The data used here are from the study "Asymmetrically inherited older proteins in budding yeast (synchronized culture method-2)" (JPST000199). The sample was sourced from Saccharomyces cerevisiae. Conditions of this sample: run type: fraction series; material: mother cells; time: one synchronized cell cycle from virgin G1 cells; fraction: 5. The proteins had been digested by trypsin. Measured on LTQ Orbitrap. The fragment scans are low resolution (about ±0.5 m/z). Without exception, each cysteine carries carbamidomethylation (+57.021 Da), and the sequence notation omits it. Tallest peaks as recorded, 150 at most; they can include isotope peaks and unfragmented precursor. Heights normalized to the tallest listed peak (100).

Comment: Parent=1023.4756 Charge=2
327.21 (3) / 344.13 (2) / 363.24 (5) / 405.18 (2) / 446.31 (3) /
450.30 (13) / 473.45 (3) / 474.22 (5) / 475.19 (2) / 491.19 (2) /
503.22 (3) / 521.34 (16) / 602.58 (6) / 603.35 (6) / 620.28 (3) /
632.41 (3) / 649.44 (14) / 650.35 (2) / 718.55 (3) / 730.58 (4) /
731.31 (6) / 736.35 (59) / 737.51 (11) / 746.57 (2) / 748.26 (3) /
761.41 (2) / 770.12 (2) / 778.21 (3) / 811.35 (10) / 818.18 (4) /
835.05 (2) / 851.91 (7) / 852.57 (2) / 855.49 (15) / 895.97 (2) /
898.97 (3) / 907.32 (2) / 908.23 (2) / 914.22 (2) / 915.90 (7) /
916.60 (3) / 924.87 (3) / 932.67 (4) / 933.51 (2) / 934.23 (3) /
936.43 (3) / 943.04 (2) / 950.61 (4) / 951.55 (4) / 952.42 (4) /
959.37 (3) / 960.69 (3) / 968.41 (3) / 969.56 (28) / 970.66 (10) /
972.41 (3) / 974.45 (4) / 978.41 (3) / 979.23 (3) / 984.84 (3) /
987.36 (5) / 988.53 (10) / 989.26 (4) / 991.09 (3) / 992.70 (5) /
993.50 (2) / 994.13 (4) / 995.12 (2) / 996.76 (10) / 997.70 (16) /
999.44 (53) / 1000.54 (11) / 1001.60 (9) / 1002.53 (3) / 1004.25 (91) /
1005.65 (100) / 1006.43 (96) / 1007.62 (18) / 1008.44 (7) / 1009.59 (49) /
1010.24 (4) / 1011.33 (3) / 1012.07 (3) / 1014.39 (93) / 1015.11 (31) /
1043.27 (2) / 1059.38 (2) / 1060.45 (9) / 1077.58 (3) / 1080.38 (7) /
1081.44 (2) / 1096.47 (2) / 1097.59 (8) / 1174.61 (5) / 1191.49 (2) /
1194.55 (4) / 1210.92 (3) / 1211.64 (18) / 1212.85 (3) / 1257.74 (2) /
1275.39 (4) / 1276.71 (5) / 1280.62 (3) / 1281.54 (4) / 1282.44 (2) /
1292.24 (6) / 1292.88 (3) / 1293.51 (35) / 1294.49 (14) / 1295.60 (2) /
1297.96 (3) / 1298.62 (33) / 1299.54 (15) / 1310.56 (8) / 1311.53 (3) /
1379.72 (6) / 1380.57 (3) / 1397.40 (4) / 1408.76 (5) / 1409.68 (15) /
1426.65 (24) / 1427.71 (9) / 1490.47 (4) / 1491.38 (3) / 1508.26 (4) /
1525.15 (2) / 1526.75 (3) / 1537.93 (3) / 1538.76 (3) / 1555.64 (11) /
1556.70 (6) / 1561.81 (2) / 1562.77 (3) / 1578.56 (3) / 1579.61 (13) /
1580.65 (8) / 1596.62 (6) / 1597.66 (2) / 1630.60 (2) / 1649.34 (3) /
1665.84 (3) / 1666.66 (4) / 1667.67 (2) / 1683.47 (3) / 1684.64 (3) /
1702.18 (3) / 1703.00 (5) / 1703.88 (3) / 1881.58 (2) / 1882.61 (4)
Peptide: QSQFEQSNQNLSQASSEK[Label:13C(6)] - 99%
Elemental formula: C76[13C]6H130N26O35 | Mass error: -1.3 ppm | Cleavages seen: 8 of 17 | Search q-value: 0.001 | Organism: Saccharomyces cerevisiae
Matched peaks: b3-17 = 327.21, b3 = 344.13, b4-17 = 474.22, b4-17 iso1 = 475.19, b4 = 491.19, b5 = 620.28, b6-17 = 731.31, b6 = 748.26, y8 = 855.49, y9 = 969.56, y9 iso1 = 970.66, precursor-18^2 = 1014.39, b9-18 = 1059.38, b9-17 = 1060.45, b9 = 1077.58, y10 = 1097.59, b10 = 1191.49, y11-17 = 1194.55, y11 = 1211.64, y12-18 = 1280.62, y12 = 1298.62, y12 iso1 = 1299.54, y13-18 = 1408.76, y13-17 = 1409.68, y13 = 1426.65, y13 iso1 = 1427.71, y14-17 = 1538.76, y14 = 1555.64, y14 iso1 = 1556.70, a14 = 1562.77